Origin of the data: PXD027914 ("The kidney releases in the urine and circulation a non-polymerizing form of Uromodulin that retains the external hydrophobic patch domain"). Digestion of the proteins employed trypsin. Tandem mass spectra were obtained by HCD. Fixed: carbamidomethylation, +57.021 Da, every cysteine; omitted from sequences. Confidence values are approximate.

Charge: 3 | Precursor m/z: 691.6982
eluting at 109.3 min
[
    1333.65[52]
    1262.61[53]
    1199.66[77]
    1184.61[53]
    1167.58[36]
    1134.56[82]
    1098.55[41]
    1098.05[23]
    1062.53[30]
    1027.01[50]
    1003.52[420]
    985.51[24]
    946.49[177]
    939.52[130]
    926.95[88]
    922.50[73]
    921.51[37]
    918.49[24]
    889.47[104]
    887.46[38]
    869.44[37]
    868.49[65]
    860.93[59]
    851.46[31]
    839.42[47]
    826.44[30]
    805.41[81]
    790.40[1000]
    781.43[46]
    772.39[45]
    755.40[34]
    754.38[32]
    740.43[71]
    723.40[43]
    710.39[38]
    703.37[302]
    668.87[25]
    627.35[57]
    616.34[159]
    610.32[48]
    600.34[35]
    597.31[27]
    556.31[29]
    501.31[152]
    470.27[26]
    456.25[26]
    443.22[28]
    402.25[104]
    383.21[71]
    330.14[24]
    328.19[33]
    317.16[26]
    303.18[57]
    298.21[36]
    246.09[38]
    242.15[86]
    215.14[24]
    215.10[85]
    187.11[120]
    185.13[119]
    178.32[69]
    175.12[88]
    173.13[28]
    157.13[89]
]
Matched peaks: 157.13 is a2, 175.12 is y1, 185.13 is b2, 187.11 is internal-VS, 215.14 is internal-LT, 242.15 is internal-IAG, 246.09 is internal-MGG, 298.21 is b3, 303.18 is y2, 330.14 is internal-TNN, 402.25 is y3, 443.22 is internal-LTNN, 501.31 is y4, 610.32 is b6-NH3, 616.34 is y5, 627.35 is b6, 703.37 is y6, 723.40 is b7-NH3, 740.43 is b7, 772.39 is y7-H2O, 790.40 is y7, 851.46 is b9-NH3, 868.49 is b9, 889.47 is y8, 921.51 is b10-H2O, 922.50 is b10-NH3, 939.52 is b10, 946.49 is y9, 985.51 is y10-H2O, 1003.52 is y10, 1134.56 is y11, 1167.58 is b13-NH3, 1184.61 is b13, 1262.61 is y13, 1333.65 is y14
Proposed peptide: ALLTNNIAGAMGGVSSDVVQR - high
PTMs: none
Share of listed intensity explained: 76%
Bond coverage: 17 of 20
Order not shown by the fragments: A1-L2, T4-N6
Likely co-fragmented peptide: DVLQLAASLDQGSEHPLAHAIVDHAR, charge 4, m/z 691.61; its peaks: 215.10 is b2, 328.19 is b3, 383.21 is y3, 456.25 is b4, 597.31 is y5, 710.39 is y6, 781.43 is y7, 918.49 is y8, 1199.66 is y11